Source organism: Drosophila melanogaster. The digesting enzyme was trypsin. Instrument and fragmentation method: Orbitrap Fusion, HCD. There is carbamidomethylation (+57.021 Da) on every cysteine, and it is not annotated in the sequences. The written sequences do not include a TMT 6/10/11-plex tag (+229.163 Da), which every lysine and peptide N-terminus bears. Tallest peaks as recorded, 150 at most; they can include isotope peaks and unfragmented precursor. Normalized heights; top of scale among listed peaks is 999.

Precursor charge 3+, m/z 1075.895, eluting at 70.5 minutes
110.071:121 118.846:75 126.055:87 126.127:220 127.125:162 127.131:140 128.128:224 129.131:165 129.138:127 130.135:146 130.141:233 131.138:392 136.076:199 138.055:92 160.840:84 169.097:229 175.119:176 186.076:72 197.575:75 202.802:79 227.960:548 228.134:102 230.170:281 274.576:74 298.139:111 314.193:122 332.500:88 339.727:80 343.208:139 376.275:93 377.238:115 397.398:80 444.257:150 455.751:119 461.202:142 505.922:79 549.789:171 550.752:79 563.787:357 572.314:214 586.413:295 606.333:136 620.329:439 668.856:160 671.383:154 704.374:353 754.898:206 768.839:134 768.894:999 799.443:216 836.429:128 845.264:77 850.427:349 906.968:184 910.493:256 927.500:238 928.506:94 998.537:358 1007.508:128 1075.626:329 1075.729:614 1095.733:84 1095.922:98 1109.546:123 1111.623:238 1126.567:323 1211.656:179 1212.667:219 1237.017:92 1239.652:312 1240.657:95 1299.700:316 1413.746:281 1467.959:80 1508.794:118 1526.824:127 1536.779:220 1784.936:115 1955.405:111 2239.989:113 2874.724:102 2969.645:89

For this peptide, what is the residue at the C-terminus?
Arginine [R].

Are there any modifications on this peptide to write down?
No.

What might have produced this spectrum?
  SGPRPADSELPAEYLNSTLAQQVQTPAR, 99%

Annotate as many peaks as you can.
126.13  reporter
127.13  reporter
127.13  reporter
128.13  reporter
129.13  reporter
129.14  reporter
130.14  reporter
130.14  reporter
131.14  reporter
136.08  Imm-Y
169.10  int. PA
175.12  y1
228.13  int. LN
230.17  intact tag
298.14  int. PAE
314.19  b4^2
343.21  y3
444.26  y4
455.75  b7^2
461.20  int. PAEY
563.79  b9^2
572.31  y5
620.33  b10^2
668.86  b11^2
671.38  y6
704.37  b12^2
768.89  b13^2
799.44  y7
850.43  b14^2
906.97  b15^2
910.49  b7
927.50  y8
928.51  y8 iso1
998.54  y9
1007.51  b17^2
1109.55  b9-NH3
1111.62  y10
1126.57  b9
1211.66  a10
1212.67  y11
1239.65  b10
1240.66  b10 iso1
1299.70  y12
1413.75  y13
1508.79  a13
1526.82  y14
1536.78  b13

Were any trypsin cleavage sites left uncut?
No, none.

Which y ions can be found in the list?
y1, y3, y4, y5, y6, y7, y8, y9, y10, y11, y12, y13 and y14.